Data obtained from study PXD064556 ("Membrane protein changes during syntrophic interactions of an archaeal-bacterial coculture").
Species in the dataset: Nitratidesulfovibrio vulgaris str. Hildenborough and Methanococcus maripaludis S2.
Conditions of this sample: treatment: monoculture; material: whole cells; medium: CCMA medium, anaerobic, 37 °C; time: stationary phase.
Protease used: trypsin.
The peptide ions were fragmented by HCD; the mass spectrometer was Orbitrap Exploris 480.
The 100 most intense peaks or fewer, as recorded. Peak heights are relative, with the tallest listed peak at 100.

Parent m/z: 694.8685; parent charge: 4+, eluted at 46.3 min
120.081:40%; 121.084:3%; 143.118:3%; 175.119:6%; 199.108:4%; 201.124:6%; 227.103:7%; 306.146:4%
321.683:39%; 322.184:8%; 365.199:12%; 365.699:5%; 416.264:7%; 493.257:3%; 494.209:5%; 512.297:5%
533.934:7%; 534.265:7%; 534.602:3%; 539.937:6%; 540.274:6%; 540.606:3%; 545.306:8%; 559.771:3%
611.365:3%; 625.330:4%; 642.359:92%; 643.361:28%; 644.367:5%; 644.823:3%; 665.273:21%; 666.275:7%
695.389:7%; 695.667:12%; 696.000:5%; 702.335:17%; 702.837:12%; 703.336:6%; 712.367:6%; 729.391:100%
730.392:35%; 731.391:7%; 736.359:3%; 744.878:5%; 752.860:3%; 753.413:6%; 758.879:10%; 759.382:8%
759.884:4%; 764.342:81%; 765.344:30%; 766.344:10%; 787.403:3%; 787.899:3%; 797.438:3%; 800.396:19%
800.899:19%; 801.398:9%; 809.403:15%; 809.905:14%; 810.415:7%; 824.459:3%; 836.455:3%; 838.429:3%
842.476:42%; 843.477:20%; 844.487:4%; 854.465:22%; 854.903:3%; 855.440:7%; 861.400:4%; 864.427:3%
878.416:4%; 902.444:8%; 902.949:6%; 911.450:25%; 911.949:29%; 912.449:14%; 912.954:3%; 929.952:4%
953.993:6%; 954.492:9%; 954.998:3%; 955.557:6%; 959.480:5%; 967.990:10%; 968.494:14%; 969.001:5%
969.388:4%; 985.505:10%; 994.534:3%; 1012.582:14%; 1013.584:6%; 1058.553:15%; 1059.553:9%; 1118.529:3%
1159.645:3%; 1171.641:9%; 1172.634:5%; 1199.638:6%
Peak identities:
m/z 175.119: y(1)
m/z 416.264: y(3)
m/z 545.306: y(4)
m/z 642.359: y(5)
m/z 321.683: y(5)^2
m/z 729.391: y(6)
m/z 365.199: y(6)^2
m/z 842.476: y(7)
m/z 955.557: y(8)
m/z 1012.582: y(9)
m/z 1159.645: y(10)
m/z 665.273: b(5)
m/z 764.342: b(6)
m/z 861.400: b(7)
m/z 1118.529: b(9)
m/z 559.771: b(9)^2
m/z 644.823: b(11)^2
m/z 702.335: b(12)^2
m/z 758.879: b(13)^2
m/z 809.403: b(14)^2
m/z 539.937: b(14)^3
m/z 911.450: b(16)^2
m/z 967.990: b(17)^2
m/z 712.367: b(19)^3
m/z 625.330: y(5)-17
m/z 824.459: y(7)-18
m/z 800.396: b(14)-18^2
m/z 902.444: b(16)-18^2
m/z 959.480: b(17)-17^2
m/z 199.108: internal PE-28
m/z 201.124: internal LS
m/z 227.103: internal PE
m/z 306.146: internal TFG
m/z 120.081: F immonium
m/z 121.084: F immonium+i
m/z 322.184: y(5)^2+i
m/z 365.699: y(6)^2+i
m/z 540.274: b(14)^3+i
m/z 540.606: b(14)^3+2i
m/z 643.361: y(5)+i
m/z 644.367: y(5)+2i
m/z 666.275: b(5)+i
m/z 702.837: b(12)^2+i
m/z 703.336: b(12)^2+2i
m/z 730.392: y(6)+i
m/z 731.391: y(6)+2i
m/z 759.382: b(13)^2+i
m/z 759.884: b(13)^2+2i
m/z 765.344: b(6)+i
m/z 766.344: b(6)+2i
m/z 800.899: b(14)-18^2+i
m/z 801.398: b(14)-18^2+2i
m/z 809.905: b(14)^2+i
m/z 843.477: y(7)+i
m/z 844.487: y(7)+2i
m/z 902.949: b(16)-18^2+i
m/z 911.949: b(16)^2+i
m/z 912.449: b(16)^2+2i
m/z 912.954: b(16)^2+3i
m/z 968.494: b(17)^2+i
m/z 969.001: b(17)^2+2i
m/z 1013.584: y(9)+i
Suggested sequence: MDRFDVPKEIGDITFGLLSPEQIR 99%
Molecular formula: C124H198N32O38S
Precursor mass error: +6.6 ppm
Intensity explained: 81%
Protein match: DNA-directed RNA polymerase subunit Rpo1N (rpoA1, Q6LXI8)
Protein's organism: Methanococcus maripaludis
Neutral mass: 2775.445 Da